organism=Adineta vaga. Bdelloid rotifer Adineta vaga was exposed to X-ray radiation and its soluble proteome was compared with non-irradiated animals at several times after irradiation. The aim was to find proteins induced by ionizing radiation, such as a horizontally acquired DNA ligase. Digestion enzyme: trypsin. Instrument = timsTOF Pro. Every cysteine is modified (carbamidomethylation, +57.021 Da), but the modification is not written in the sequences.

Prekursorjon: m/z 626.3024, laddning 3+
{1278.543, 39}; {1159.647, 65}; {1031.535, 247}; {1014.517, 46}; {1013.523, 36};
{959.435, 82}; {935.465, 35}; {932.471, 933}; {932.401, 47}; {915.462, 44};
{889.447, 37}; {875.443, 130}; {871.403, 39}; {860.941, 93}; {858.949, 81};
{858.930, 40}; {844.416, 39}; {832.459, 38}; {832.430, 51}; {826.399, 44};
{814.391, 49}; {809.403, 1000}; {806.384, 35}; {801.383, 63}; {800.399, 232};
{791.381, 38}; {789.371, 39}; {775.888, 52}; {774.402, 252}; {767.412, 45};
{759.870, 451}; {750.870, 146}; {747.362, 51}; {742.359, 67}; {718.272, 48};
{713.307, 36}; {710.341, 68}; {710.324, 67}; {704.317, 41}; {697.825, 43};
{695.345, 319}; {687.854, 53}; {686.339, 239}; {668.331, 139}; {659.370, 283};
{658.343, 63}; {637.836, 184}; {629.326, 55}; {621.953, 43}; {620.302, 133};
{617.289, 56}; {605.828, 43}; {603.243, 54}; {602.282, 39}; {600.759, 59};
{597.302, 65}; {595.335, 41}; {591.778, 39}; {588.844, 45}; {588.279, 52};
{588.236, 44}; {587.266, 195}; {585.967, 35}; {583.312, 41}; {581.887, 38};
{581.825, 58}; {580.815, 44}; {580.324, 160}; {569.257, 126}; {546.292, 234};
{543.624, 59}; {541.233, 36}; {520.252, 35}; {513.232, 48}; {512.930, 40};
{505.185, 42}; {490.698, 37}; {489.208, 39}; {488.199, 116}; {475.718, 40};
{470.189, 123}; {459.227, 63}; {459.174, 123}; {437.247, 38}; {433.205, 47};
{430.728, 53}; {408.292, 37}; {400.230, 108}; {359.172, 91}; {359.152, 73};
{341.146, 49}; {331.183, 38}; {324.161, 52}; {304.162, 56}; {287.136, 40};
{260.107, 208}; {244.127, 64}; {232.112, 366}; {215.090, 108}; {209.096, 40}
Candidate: CVVEDDKVGTDLLEER
Estimated confidence: 99%
Mods: only the fixed ones
Theoretical neutral mass: 1875.8884 Da
Explained intensity: 63%
Backbone bonds with an ion: 14 of 15
Observed mass: 1875.885 Da
Peak identities: a2 = 232.112; int(DK) = 244.127; b2 = 260.107; y2-NH3 = 287.136; y2 = 304.162; a3 = 331.183; b3 = 359.172; y3 = 433.205; int(VEDD) = 459.174; int(EDDK) = 488.199; y4 = 546.292; y10(2+) = 580.324; b11-H2O(2+) = 600.759; b5 = 603.243; precursor-H2O(3+) = 620.302; y11-NH3(2+) = 629.326; y11(2+) = 637.836; y5 = 659.370; y12-H2O(2+) = 686.339; y12(2+) = 695.345; b6 = 718.272; y13-H2O(2+) = 750.870; y13(2+) = 759.870; y6 = 774.402; y14-H2O(2+) = 800.399; y14(2+) = 809.403; y15(2+) = 858.930; y7 = 875.443; y8 = 932.471; y9-H2O = 1013.523; y9-NH3 = 1014.517; y9 = 1031.535; y10 = 1159.647